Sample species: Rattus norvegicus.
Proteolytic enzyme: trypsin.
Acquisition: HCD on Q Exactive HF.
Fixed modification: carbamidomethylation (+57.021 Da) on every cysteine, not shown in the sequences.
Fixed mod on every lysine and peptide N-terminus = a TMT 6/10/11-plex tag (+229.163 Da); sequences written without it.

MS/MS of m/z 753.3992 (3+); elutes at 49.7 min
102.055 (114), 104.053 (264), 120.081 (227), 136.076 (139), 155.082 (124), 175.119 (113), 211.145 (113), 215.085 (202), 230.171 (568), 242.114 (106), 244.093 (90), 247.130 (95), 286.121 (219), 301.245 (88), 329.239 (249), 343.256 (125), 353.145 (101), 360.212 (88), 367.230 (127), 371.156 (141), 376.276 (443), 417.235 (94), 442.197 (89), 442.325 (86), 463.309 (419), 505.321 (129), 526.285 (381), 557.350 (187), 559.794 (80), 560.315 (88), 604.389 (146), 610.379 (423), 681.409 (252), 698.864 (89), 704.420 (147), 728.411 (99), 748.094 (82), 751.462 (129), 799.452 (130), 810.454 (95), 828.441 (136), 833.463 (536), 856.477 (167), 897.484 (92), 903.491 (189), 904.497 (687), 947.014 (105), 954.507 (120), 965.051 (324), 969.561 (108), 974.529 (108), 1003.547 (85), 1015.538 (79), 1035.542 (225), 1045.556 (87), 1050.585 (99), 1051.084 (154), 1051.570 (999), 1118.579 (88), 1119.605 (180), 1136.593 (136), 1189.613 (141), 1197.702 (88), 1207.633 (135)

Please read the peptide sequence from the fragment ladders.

The precursor is at m/z 753.3992, its charge is 3+, and its neutral mass is 2257.176 Da.

y ladder from the C-terminus, baseline water + proton = 19.018:
y1 376.276: +357.258 = K(+229.16)
y2 463.309: +87.033 = S
y3 610.379: +147.070 = F
y4 681.409: +71.030 = A
y5 810.454: +129.045 = E
y6 897.484: +87.030 = S
y7 954.507: +57.023 = G
y8 1051.570: +97.063 = P
Interval from the last y ion to the full peptide (MH+): 1206.61 = a gap (residues unknown)

b ladder from the N-terminus, baseline proton = 1.007:
b1 343.256: +342.249 = L/I with the terminal +229.16
b2 442.325: +99.069 = V
b3 557.350: +115.025 = D
b4 704.420: +147.070 = F
b5 833.463: +129.043 = E
b6 904.497: +71.034 = A
b7 1035.542: +131.045 = M
b8 1136.593: +101.051 = T
b9 1207.633: +71.040 = A

Peptide match LVDFEAMTAPGSEAFSK; calc. mass 2257.171 Da. The mass differences alone cannot distinguish L from I.

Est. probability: 99%
Ions assigned: 1051.570 y8; 904.497 b6; 230.171 whole tag; 833.463 b5; 376.276 y1; 610.379 y3; 463.309 y2; 526.285 y8^2; 104.053 immonium M; 681.409 y4; 120.081 immonium F; 1035.542 b7; 557.350 b3; 704.420 b4; 1189.613 b9-H2O; 371.156 internal-PGSE; 1136.593 b8; 1207.633 b9; 343.256 b1; 155.082 internal-PG; 954.507 y7; 102.055 immonium E; 242.114 internal-PGS; 810.454 y5; 897.484 y6; 442.197 internal-PGSEA; 1118.579 b8-H2O; 442.325 b2